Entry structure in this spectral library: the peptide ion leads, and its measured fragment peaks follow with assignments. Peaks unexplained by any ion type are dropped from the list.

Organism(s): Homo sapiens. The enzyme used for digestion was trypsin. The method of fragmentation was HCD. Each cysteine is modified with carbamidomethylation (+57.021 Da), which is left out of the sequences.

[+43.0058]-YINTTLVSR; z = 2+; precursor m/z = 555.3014
136.076	700	Imm-Y
175.119	160	y_1
179.082	956	a_1
207.077	819	b_1
215.139	22	internal TL
216.099	75	internal NT
228.135	79	internal IN
245.124	28	y_2-NH3
262.151	185	y_2
320.161	60	b_2
329.182	24	internal INT
344.194	22	y_3-NH3
361.219	188	y_3
386.720	68	y_7-H2O++
474.306	191	y_4
575.353	298	y_5
658.393	34	y_6-H2O
676.399	353	y_6
772.428	239	y_7-H2O
773.420	334	y_7-NH3
790.442	999	y_7
885.513	26	y_8-H2O
886.497	104	y_8-NH3
903.527	365	y_8
Probability correct: 99%

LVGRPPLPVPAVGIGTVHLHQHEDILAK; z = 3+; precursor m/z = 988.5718
110.072	350	Imm-H
129.102	291	y_1-H2O
130.086	179	y_1-NH3
147.113	343	y_1
185.165	196	a_2
218.150	494	y_2
268.166	171	internal VPA
331.234	416	y_3
415.767	210	b_8++
426.282	567	b_4
444.319	379	y_4
627.390	272	b_13++
670.851	262	y_11++
733.473	304	b_7
825.444	239	y_7
881.027	331	b_18++
929.593	999	b_9
937.584	254	b_19++
982.574	244	precursor-H2O+++
1006.100	182	b_20++
1070.140	219	b_21++
1090.566	601	y_9
1196.755	175	b_12
1253.770	284	b_13
1260.701	615	b_24++
1269.716	402	y_24++
1317.239	207	b_25++
1340.705	274	y_11
1597.843	182	y_14
1623.996	288	b_17
Probability correct: 99%